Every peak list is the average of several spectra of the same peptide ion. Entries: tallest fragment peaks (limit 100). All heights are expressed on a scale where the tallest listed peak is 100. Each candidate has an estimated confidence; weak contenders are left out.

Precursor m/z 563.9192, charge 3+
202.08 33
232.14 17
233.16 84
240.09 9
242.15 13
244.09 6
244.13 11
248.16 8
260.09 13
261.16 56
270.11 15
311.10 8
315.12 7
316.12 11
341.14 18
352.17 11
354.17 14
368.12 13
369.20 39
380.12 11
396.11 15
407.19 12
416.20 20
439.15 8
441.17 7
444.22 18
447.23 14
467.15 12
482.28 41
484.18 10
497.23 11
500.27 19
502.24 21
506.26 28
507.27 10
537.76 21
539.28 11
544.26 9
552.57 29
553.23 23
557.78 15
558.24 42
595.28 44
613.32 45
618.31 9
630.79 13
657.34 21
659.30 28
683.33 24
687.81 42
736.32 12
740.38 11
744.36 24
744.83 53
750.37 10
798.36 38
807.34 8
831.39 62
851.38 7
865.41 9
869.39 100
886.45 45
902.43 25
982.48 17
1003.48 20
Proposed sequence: SNNGGADATASMMLHGR
Confidence: 99%
Other candidates: -
Molecular formula: C65H108N24O25S2 | Intensity explained: 46% | Stretches of unproven order: S1-N2, G16-R17
Labelled peaks: 202.08 b_2, 232.14 y_2, 244.09 GAD internal, 244.13 ATA internal, 315.12 GADA internal, 316.12 b_3, 352.17 y_3-NH3, 369.20 y_3, 407.19 y_7-H2O²⁺, 416.20 y_7²⁺, 482.28 y_4, 484.18 b_6-NH3, 502.24 y_9²⁺, 537.76 y_10²⁺, 558.24 precursor-NH3³⁺, 595.28 y_11²⁺, 613.32 y_5, 630.79 y_12²⁺, 659.30 y_13²⁺, 687.81 y_14²⁺, 736.32 y_15-NH3²⁺, 744.36 y_6, 744.83 y_15²⁺, 831.39 y_7, 902.43 y_8, 1003.48 y_9

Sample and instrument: Species: Zea mays. Fragmentation technique: CID.